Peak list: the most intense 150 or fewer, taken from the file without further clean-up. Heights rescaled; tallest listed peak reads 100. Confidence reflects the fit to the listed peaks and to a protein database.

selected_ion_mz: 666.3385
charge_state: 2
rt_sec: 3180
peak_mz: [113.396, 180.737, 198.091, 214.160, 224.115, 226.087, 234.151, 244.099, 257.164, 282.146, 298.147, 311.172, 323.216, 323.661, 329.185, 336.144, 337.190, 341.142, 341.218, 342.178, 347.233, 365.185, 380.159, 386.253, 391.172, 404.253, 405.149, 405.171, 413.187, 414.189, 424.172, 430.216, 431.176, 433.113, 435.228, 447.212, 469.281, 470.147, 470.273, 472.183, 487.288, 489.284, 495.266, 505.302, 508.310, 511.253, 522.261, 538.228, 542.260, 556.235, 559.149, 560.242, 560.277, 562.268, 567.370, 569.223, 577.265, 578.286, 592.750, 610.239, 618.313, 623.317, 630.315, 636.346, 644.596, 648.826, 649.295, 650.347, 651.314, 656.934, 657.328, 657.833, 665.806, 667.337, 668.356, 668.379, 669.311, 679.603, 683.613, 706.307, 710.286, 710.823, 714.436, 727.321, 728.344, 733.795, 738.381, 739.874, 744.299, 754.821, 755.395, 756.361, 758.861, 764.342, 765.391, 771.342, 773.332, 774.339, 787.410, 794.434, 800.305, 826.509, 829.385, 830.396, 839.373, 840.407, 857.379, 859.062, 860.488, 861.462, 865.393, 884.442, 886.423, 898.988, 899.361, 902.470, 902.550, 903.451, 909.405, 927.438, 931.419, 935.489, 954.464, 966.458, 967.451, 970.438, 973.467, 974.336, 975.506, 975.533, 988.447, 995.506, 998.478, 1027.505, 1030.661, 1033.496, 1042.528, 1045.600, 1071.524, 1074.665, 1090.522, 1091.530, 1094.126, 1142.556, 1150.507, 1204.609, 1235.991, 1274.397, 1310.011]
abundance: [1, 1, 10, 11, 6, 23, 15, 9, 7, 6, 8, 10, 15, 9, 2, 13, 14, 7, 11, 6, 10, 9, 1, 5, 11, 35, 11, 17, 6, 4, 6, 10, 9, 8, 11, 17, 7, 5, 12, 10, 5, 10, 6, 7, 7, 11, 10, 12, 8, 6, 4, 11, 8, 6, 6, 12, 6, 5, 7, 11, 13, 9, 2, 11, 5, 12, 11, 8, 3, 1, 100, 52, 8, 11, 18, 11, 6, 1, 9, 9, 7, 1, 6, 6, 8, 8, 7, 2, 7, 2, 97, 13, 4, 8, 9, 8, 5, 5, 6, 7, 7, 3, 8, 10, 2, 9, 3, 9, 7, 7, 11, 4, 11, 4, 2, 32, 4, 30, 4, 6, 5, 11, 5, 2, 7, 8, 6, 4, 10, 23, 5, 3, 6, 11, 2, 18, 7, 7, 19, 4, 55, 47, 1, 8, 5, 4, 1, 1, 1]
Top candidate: QIGMFSYTGLSK
Confidence: secure
Not ruled out: none in contention
Modifications: none | Elemental formula: C60H94N14O18S | Share of listed intensity explained: 37% | Backbone bonds with an ion: 9 of 11 | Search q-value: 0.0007 | Organism: Chlamydomonas reinhardtii
Assigned peaks:
  234.151 y2
  347.233 y3
  404.253 y4
  505.302 y5
  668.356 y6
  755.395 y7
  902.470 y8
  1033.496 y9
  1090.522 y10
  430.216 b4
  487.288 y5-H2O
  650.347 y6-H2O
  738.381 y7-NH3
  884.442 y8-H2O
  282.146 b3-NH3
  413.187 b4-NH3
  967.451 b9-H2O
  214.160 a2
  657.328 precursor-H2O^2+
  435.228 internal YTGL
  657.833 precursor-H2O^2+ isotope
  1091.530 y10 isotope

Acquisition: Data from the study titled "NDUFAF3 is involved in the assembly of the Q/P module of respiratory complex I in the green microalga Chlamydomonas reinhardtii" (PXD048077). The sample comes from Chlamydomonas reinhardtii. Sample conditions: material: purified mitochondria; extract: immunoprecipitation eluate. For digestion, trypsin was used. Instrument | Q Exactive.